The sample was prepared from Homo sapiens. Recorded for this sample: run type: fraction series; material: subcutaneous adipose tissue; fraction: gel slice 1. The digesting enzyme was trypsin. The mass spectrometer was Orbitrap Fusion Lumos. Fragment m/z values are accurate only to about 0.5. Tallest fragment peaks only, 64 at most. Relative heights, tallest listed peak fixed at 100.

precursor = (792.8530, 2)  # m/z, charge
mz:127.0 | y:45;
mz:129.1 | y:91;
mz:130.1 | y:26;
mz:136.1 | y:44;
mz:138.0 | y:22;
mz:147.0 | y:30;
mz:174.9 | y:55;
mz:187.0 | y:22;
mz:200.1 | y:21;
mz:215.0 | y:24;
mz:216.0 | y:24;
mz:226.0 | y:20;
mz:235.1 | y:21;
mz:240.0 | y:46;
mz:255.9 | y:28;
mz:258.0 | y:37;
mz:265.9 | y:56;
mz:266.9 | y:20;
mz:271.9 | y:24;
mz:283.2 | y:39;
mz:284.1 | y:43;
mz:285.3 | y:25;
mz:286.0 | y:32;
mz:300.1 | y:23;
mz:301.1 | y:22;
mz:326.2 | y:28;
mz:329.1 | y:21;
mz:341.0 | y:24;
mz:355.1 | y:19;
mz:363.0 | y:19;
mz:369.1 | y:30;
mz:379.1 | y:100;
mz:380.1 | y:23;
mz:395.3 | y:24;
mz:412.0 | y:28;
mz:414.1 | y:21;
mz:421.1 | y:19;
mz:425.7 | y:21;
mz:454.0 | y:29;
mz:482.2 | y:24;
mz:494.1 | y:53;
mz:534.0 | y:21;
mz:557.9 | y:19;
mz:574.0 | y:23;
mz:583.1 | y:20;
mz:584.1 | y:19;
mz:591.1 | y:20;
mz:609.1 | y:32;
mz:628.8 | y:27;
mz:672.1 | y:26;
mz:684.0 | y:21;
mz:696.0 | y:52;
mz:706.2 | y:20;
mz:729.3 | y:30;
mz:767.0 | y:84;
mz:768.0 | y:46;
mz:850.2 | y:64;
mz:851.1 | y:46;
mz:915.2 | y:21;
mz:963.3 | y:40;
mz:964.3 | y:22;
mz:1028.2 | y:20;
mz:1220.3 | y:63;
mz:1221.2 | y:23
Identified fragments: 174.9 y1, 379.1 y3, 494.1 y4, 609.1 y5, 696.0 y6, 767.0 y7, 215.0 y2-17, 591.1 y5-18, 412.0 b3-18, 380.1 y3 M+1, 768.0 y7 M+1
Likeliest peptide: EK(+43.01)EQLM(+15.99)ASDDFGR [good]
Calculated mass: 1583.6886 Da | Precursor error: +1.8 ppm | Bond coverage: 6 of 12 | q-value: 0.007 | Organism: Homo sapiens | Neutral mass: 1583.691 Da | Order not shown by the fragments: E1-M6, F11-G12